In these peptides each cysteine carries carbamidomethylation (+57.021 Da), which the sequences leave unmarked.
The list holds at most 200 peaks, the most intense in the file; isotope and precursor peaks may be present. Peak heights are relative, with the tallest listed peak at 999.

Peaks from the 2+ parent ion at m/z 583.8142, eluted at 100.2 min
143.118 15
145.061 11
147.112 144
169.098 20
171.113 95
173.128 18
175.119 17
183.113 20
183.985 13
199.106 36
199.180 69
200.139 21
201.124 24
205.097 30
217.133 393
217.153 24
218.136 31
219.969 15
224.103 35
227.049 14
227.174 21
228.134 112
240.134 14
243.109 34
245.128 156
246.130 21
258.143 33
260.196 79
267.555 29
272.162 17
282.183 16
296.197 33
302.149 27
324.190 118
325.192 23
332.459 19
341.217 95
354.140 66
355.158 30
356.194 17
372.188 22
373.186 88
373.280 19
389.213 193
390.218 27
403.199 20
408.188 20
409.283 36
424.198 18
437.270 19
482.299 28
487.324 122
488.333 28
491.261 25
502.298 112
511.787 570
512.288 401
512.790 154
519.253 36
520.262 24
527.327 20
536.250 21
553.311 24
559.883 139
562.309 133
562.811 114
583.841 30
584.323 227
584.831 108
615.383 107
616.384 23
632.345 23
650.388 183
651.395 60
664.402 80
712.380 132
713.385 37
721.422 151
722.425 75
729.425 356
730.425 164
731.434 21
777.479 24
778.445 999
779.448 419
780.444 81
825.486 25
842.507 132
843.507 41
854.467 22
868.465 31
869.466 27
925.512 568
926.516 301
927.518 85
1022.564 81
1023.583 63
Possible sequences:
1) [Carbamyl]-TPFGAYGGLLK (0.99)
Mods: carbamylation on the N-terminus
Molecular formula: C55H83N13O15
Theoretical neutral mass: 1165.6132 Da
Intensity explained: 63%
Protein: 3-ketoacyl-CoA thiolase, mitochondrial (ACAA2, P42765)
Taxon: Homo sapiens
Measured neutral mass: 1165.614 Da
Stretches of unproven order: none
Peak labels: {"143.118": "internal GL-CO", "145.061": "b(1)", "147.112": "y(1)", "171.113": "internal GL", "199.180": "internal LL-CO", "205.097": "internal FG", "217.133": "internal PF-CO", "218.136": "internal PF-CO M+1", "224.103": "b(2)-H2O", "227.174": "internal LL", "228.134": "internal GGL", "245.128": "internal PF", "246.130": "internal PF M+1", "260.196": "y(2)", "302.149": "internal PFG", "341.217": "internal GGLL", "373.186": "internal PFGA", "373.280": "y(3)", "487.324": "y(5)", "511.787": "y(10)++", "512.288": "y(10)++ M+1", "512.790": "y(10)++ M+2", "536.250": "internal PFGAY", "650.388": "y(6)", "651.395": "y(6) M+1", "721.422": "y(7)", "722.425": "y(7) M+1", "778.445": "y(8)", "779.448": "y(8) M+1", "780.444": "y(8) M+2", "925.512": "y(9)", "926.516": "y(9) M+1", "927.518": "y(9) M+2", "1022.564": "y(10)"}

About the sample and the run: Taxonomy: Homo sapiens. The sample: strain: NB4; material: cells; medium: RPMI-1640; method: label-free nanoLC-MS/MS, Q Exactive, Top10 HCD. The protease here was trypsin. The method of fragmentation was HCD.